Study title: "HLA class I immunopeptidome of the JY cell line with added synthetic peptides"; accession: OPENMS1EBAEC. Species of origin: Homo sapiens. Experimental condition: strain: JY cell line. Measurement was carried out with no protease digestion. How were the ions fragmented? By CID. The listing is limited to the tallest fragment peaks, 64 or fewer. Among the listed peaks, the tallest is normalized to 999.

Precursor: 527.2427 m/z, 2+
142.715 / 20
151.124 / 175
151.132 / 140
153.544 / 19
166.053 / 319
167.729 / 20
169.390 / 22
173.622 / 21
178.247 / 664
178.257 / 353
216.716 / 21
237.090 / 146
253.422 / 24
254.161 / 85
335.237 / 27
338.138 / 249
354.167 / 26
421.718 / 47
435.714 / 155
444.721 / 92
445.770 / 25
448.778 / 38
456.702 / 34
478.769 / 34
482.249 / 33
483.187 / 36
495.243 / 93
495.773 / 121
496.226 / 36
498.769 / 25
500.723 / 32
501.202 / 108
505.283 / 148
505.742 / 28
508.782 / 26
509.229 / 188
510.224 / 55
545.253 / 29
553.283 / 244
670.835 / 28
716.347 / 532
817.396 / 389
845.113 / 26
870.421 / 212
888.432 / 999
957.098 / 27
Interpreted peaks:
y1: 166.053
y2: 237.090
y3: 338.138
y4: 501.202
b2: 254.161
b4: 482.249
b5: 553.283
b6: 716.347
b7: 817.396
b8: 888.432
b8++: 444.721
y4-H2O: 483.187
b8-H2O: 870.421
b8-H2O++: 435.714
prec-CH4SO++: 495.243
Sequence: RPNNAYTAM(ox) (prob. 0.99)
PTMs: oxidation on M9 | Monoisotopic mass: 1052.4709 Da | Error: -0.1 ppm | Intensity explained: 60% | Bonds covered: 6 of 8 | Protein's organism: Homo sapiens | Neutral mass: 1052.471 Da